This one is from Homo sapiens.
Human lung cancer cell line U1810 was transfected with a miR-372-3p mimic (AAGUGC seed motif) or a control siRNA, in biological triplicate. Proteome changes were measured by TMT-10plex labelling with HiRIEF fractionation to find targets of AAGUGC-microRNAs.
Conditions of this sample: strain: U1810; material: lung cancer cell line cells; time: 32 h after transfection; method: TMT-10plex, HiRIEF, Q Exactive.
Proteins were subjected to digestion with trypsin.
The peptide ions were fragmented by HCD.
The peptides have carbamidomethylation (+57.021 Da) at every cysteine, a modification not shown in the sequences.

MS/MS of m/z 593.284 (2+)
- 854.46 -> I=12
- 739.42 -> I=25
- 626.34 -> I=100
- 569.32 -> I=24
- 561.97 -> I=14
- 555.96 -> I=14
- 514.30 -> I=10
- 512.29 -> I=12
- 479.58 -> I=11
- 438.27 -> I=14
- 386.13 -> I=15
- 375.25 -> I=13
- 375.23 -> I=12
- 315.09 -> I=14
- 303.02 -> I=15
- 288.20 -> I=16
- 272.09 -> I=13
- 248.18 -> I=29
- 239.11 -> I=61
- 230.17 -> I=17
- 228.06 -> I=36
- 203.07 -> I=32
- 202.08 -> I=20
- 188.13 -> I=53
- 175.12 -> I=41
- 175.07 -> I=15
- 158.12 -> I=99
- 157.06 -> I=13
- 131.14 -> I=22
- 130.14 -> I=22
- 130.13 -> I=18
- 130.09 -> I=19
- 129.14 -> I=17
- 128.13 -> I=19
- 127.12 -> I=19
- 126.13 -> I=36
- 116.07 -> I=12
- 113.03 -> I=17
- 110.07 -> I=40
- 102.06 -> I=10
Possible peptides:
- [Carbamyl]-SDSNLGGHSIR (99%)
PTMs: carbamylation on the N-terminus; Elemental formula: C46H76N18O19; Intensity explained: 32%; Bonds covered: 7 of 10; Protein match: Zinc finger protein 638 (ZNF638, Q14966); Position in protein: 628-638; Protein's organism: Homo sapiens
Assignments:
175.12,y1
288.20,y2
375.23,y3
512.29,y4
569.32,y5
626.34,y6
739.42,y7
228.06,b2-H2O
315.09,b3-H2O
110.07,imm. H